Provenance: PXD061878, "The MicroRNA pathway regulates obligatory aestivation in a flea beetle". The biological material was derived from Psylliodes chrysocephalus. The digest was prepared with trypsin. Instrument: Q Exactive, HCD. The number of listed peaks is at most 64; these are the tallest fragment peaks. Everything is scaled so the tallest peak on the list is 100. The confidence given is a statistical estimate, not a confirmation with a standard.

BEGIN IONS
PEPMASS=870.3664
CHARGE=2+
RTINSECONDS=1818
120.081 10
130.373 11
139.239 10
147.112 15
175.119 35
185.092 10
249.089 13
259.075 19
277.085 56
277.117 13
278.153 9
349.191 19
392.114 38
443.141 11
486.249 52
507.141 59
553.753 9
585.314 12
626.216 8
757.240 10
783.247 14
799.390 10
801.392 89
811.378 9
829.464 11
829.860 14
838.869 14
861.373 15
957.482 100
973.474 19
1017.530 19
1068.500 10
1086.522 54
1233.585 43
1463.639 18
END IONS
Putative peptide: M[Oxidation]EDDFEGVSEVHAMK - 0.99
Modified residues: oxidation on M1 | Formula: C72H110N18O28S2 | Mass error: +0.2 ppm | Share of listed intensity explained: 76% | Bonds covered: 11 of 14 | Neutral mass: 1738.718 Da | Order taken from the database: M1-E2, G7-V8, S9-E10
Peaks accounted for: 957.482 y9; 801.392 y7; 507.141 b4; 277.085 b2; 1086.522 y10; 486.249 y4; 1233.585 y11; 392.114 b3; 349.191 y3; 259.075 b2-H2O; 1463.639 y13; 147.112 y1; 783.247 b6; 249.089 a2; 277.117 internal FE; 585.314 y5; 443.141 b4-CH4SO; 1068.500 y10-H2O; 120.081 imm F; 278.153 y2